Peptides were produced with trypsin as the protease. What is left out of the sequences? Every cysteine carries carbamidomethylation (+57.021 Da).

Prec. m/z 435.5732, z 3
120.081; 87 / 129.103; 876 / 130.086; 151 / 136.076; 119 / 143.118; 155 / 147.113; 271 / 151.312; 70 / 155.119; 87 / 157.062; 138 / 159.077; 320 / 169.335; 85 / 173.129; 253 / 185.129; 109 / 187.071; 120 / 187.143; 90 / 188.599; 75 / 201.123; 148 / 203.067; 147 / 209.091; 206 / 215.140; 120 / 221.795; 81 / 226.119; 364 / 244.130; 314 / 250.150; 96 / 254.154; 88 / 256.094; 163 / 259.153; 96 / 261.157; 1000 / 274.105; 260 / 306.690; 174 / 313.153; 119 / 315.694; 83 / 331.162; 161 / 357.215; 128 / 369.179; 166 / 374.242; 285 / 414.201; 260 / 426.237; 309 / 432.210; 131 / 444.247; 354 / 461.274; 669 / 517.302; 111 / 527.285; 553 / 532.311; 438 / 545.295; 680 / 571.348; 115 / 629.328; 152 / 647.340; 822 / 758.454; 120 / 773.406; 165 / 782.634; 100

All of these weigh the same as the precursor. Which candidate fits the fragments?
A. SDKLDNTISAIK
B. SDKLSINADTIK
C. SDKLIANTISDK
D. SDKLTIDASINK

Answer: D
The matched b and y ions number 4 for A, 4 for B, 4 for C and 11 for D.

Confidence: 99%
Interpreted peaks: 129.103 -> y1-H2O | 130.086 -> y1-NH3 | 147.113 -> y1 | 159.077 -> internal-AS | 173.129 -> internal-SI-CO | 187.071 -> internal-DA | 187.143 -> internal-LT-CO | 201.123 -> internal-SI | 203.067 -> b2 | 215.140 -> internal-LT | 244.130 -> y2-NH3 | 256.094 -> internal-DAS-H2O | 261.157 -> y2 | 274.105 -> internal-DAS | 313.153 -> b3-H2O | 331.162 -> b3 | 357.215 -> y3-NH3 | 374.242 -> y3 | 426.237 -> b4-H2O | 444.247 -> b4 | 461.274 -> y4 | 517.302 -> a5 | 527.285 -> b5-H2O | 532.311 -> y5 | 545.295 -> b5 | 629.328 -> y6-H2O | 647.340 -> y6 | 773.406 -> b7